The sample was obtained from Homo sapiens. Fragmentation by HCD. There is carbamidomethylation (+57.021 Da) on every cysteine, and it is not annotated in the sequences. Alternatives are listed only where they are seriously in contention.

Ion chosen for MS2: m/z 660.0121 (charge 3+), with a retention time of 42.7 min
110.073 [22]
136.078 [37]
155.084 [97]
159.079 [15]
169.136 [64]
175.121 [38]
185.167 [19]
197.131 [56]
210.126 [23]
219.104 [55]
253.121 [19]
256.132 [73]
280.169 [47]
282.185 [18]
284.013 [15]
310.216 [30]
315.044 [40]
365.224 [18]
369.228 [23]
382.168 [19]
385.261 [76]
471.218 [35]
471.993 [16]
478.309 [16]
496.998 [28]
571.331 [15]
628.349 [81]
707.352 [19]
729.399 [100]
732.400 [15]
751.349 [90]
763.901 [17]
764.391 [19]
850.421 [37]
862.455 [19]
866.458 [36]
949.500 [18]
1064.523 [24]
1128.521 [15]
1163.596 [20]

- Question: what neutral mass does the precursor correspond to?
  In daltons, 1977.014, from (m/z − 1.00728) × 3.

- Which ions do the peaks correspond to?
  110.073 imm. H
155.084 b2
159.079 int GT
169.136 int PV-CO
175.121 y1
197.131 int PV
256.132 b3
310.216 int PVL
385.261 y3
571.331 y5
628.349 y6
707.352 y13++
729.399 y7
763.901 y14++
866.458 y8
949.500 y9-CH4SO
1064.523 y10-CH4SO
1128.521 y10
1163.596 y11-CH4SO

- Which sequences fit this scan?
  PGTPVLSVVDM[+15.9949]HTGGEPLR
Probability: 99%